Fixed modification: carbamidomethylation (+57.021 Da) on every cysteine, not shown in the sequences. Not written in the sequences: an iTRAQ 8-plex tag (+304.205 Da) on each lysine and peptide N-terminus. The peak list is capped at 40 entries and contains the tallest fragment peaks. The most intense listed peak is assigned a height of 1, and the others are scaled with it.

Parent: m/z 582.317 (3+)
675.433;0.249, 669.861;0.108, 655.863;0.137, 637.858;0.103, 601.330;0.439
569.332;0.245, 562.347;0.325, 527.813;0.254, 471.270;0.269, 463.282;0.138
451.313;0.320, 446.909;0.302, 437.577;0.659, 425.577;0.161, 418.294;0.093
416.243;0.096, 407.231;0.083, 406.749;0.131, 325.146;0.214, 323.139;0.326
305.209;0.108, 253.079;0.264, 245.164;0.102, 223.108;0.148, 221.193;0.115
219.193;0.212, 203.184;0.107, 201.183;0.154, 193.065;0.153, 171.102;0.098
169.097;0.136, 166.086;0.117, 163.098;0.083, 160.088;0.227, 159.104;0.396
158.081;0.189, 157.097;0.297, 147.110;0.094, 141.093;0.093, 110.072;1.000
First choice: GTVIHELM[+15.9949]HAIGF
Confidence: 0.98
Alternatives: -
PTMs: oxidation on M8 | Formula: C72[13C]7H125N20[15N]O21S | Calculated mass: 1743.9285 Da | Explained intensity: 37% | Backbone bonds with an ion: 10 of 12 | Precursor neutral mass: 1743.929 Da | Termini: one end was not made by the enzyme
Peak assignments:
| m/z | ion |
|---|---|
| 110.072 | imm. H |
| 601.330 | b8++ |
| 562.347 | b3 |
| 471.270 | b6++ |
| 527.813 | b7++ |
| 675.433 | b4 |
| 223.108 | y2 |
| 463.282 | b2 |
| 406.749 | b5++ |
| 166.086 | y1 |
| 669.861 | b9++ |
| 407.231 | y4 |

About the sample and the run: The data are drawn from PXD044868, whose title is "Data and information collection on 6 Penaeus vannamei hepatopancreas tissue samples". Organism(s): Penaeus vannamei. Experimental condition: material: hepatopancreas; treatment: white spot syndrome virus infection; time: 12 h post infection. Protein cleavage by trypsin. Spectrometer: Q Exactive HF.